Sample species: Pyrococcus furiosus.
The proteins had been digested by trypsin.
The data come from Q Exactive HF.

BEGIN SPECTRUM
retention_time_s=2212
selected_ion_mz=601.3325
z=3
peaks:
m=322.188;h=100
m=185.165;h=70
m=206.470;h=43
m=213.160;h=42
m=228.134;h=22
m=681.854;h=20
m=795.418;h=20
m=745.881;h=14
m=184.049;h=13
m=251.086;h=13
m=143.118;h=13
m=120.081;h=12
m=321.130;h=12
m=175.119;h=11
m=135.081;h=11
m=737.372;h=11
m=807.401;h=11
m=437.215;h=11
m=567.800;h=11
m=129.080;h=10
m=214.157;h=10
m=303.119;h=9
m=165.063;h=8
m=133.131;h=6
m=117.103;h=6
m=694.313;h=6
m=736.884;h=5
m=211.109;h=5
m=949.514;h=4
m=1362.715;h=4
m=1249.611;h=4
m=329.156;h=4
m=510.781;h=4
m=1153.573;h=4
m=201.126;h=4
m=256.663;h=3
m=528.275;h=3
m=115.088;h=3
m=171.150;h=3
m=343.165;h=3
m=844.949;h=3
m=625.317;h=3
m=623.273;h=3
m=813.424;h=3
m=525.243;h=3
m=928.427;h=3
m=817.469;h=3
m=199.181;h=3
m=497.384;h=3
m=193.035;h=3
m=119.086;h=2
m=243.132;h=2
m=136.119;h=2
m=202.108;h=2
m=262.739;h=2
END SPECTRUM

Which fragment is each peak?
y1 at 175.119; y2 at 322.188; y3 at 437.215; y5 at 623.273; y6 at 694.313; y7 at 807.401; y14^2 at 795.418; y15^2 at 844.949; b2 at 213.160; a2 at 185.165; immonium F at 120.081

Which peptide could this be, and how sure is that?
LVLQIDNAKLAADDFR (prob. 0.99)

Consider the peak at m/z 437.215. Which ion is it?
The peak at m/z 437.215 comes from y3, that is, the last 3 residues (DFR), charge 1+.

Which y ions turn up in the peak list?
y1, y2, y3, y5, y6, y7, y14 and y15.

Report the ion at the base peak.
m/z 322.188, ion y2, the last 2 residues (FR), charge 1+.